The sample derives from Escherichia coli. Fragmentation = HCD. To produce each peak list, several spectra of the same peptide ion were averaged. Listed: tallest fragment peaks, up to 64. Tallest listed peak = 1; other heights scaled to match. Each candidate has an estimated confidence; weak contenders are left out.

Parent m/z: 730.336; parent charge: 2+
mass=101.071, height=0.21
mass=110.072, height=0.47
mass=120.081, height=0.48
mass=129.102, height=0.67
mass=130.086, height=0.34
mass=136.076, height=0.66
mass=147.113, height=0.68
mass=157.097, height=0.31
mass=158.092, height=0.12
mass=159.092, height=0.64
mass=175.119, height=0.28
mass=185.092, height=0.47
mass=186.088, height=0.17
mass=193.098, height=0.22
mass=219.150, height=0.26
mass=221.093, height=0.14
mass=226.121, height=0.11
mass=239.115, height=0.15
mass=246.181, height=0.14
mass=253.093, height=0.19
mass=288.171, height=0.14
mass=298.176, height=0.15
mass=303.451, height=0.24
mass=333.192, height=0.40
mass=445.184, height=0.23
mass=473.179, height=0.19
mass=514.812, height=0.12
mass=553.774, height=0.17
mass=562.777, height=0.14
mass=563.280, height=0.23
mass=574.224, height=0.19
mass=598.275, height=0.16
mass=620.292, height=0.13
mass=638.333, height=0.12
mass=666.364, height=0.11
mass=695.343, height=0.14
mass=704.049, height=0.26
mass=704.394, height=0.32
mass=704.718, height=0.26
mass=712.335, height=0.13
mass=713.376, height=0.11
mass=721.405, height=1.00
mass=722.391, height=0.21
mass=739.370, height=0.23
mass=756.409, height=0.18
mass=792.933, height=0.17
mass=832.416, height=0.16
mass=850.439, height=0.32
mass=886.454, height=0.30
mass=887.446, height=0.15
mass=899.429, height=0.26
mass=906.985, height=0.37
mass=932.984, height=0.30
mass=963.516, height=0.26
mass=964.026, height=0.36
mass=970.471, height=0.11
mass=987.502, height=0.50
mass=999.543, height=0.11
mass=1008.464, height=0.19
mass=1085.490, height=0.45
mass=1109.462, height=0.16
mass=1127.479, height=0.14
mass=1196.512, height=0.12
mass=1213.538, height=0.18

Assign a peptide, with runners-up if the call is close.
GYDHTFTFGTWK
Conf.: very high, 99%

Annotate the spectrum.
110.072 -> immonium H, 120.081 -> immonium F, 129.102 -> y(1)-H2O, 130.086 -> y(1)-NH3, 136.076 -> immonium Y, 147.113 -> y(1), 159.092 -> immonium W, 193.098 -> a(2), 221.093 -> b(2), 333.192 -> y(2), 445.184 -> a(4), 473.179 -> b(4), 553.774 -> y(9)-H2O++, 562.777 -> y(9)++, 574.224 -> b(5), 620.292 -> y(10)++, 638.333 -> y(5), 739.370 -> y(6), 886.454 -> y(7), 887.446 -> y(7) M+1, 970.471 -> y(8)-NH3, 987.502 -> y(8), 1109.462 -> b(10)-H2O, 1127.479 -> b(10)

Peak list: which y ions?
y1, y2, y5, y6, y7, y8, y9 and y10.